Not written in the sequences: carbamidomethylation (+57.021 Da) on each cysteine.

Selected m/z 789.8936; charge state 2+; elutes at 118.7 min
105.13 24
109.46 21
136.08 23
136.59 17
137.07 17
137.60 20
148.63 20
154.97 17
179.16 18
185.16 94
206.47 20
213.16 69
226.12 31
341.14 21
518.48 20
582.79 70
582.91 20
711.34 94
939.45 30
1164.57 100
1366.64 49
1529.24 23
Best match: IVSDPQDIGFSTGSR
Conf.: good
PTMs: none
Calculated mass: 1577.7686 Da
Intensity explained: 68%
Bonds covered: 4 of 14
Protein: AB hydrolase-1 domain-containing protein (LOC112286065, A0A2K1K5Z9)
Residues: 134-148
Species: Physcomitrium patens
Observed mass: 1577.773 Da
Peak assignments:
mz,ion
185.16,a2
213.16,b2
226.12,internal PQ
341.14,internal DPQ
582.79,y11++
711.34,y7
939.45,y9
1164.57,y11
1366.64,y13

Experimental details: Organism(s): Physcomitrium patens. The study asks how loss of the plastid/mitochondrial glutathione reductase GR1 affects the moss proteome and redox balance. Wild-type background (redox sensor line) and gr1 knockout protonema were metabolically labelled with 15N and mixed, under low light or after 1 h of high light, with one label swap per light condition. Sample conditions: material: protonema; treatment: high light; time: 1 h; mixed genotypes: wild type background (plastid roGFP2 sensor line) and gr1 knockout. Proteins were subjected to digestion with trypsin. MS2 spectra: HCD, acquired on Q Exactive.